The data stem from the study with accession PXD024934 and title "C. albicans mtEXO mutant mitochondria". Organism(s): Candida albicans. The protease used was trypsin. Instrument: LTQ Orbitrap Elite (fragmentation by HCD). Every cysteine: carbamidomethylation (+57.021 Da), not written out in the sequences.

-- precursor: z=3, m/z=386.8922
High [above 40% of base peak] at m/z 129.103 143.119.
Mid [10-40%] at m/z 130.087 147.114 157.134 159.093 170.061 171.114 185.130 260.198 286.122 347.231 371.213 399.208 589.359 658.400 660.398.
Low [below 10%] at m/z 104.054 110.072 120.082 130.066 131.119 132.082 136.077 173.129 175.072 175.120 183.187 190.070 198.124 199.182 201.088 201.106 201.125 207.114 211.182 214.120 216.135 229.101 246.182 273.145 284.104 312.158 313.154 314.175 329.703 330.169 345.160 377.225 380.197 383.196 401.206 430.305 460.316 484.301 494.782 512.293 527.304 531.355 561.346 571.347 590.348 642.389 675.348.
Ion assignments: y(1) +K = 147.114, y(2) +I = 260.198, y(4) +GL = 430.305, y(5) +M = 561.346, y(6) +P = 658.400, y(6)++ = 329.703, y(9)++ +DSK = 494.782, b(2) +GL = 171.114, y(1)-H2O = 129.103, y(1)-NH3 = 130.087, a(2) = 143.119, internal PMG = 286.122, internal PMGL = 399.208, internal PMGLI = 512.293, Imm-M = 104.054
ID: GLDSKPMGLIK [high, 99%]
Mods: none; Elemental formula: C51H91N13O15S; Calculated monoisotopic mass: 1157.6478 Da; Intensity explained: 52%; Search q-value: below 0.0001; From protein: Small ribosomal subunit protein uS19 (RPS15, A0A1D8PK22); Position in protein: 48-58; Protein's organism: Candida albicans; Residues whose order the peaks leave open: G1-L2, D3-K5, G8-L9